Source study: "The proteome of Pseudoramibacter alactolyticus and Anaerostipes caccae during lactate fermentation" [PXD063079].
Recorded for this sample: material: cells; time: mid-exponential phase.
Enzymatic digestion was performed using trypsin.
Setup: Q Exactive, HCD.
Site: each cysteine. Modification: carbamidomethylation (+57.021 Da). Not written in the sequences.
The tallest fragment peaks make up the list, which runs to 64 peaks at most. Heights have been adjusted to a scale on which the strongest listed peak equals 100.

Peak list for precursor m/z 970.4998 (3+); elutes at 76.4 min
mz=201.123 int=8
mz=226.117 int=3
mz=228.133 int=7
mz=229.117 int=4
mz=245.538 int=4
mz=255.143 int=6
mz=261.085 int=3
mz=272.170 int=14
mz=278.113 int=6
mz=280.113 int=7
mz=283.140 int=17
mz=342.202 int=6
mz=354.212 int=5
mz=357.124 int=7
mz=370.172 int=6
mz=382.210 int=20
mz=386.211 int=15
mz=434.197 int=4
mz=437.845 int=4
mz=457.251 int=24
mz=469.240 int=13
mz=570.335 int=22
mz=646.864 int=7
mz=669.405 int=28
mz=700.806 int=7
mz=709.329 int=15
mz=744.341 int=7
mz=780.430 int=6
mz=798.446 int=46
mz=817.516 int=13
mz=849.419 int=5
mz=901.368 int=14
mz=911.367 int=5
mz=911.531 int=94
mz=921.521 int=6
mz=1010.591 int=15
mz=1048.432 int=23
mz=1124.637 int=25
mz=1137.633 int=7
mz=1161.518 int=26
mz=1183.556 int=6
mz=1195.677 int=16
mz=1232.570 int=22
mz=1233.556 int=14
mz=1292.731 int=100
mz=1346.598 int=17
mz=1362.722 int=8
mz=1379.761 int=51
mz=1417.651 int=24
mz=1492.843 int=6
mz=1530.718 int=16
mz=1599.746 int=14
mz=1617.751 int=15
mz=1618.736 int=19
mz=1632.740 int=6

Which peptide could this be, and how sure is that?
YNEDIHEFIANALSPANVIEVLANPR - 99%

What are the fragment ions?
201.12 [internal LS], 229.12 [internal DI], 255.14 [y2-17], 261.09 [b2-17], 272.17 [y2], 278.11 [b2], 283.14 [internal PAN], 342.20 [internal VIE], 370.17 [internal SPAN], 382.21 [internal PANV], 386.21 [y3], 457.25 [y4], 570.34 [y5], 646.86 [y12(2+)], 669.41 [y6], 700.81 [b12-17(2+)], 709.33 [b12(2+)], 780.43 [y7-18], 798.45 [y7], 901.37 [b7], 911.53 [y8], 1010.59 [y9], 1048.43 [b8], 1124.64 [y10], 1161.52 [b9], 1195.68 [y11], 1292.73 [y12], 1346.60 [b11], 1362.72 [y13-17], 1379.76 [y13], 1492.84 [y14], 1530.72 [b13], 1599.75 [b14-18], 1617.75 [b14]

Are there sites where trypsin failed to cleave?
Missed cleavages: none.

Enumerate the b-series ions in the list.
b2, b7, b8, b9, b11, b12, b13 and b14.

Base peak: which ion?
For m/z 1292.731, the assignment is y12: the last 12 residues (PANVIEVLANPR), charge 1+.

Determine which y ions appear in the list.
y2, y3, y4, y5, y6, y7, y8, y9, y10, y11, y12, y13 and y14.